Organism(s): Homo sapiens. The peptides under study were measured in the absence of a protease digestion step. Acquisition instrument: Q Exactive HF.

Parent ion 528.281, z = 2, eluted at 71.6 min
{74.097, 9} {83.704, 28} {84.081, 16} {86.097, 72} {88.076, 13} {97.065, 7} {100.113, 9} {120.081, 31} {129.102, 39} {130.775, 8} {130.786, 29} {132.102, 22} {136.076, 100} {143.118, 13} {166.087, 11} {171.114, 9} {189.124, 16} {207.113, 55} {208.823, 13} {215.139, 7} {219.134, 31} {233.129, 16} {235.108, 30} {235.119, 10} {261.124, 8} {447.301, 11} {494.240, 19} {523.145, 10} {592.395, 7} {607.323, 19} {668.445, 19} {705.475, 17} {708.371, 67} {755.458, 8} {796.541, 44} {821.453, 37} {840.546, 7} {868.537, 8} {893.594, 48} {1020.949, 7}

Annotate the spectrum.
494.240 [y4]; 607.323 [y5 +L]; 708.371 [y6 +T]; 821.453 [y7 +L]; 235.108 [b2 +AY]; 207.113 [a2]; 215.139 [LT internal]; 86.097 [imm L/I]; 136.076 [imm Y]

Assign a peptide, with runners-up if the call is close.
AYLTLTSRM [99%]

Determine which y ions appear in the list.
y4, y5, y6 and y7.

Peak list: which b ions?
b2.

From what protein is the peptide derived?
Telomere-associated protein RIF1 (RIF1, Q5UIP0), residues 29 to 37.

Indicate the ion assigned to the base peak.
m/z 136.076 corresponds to imm Y, i.e. the immonium ion of tyrosine.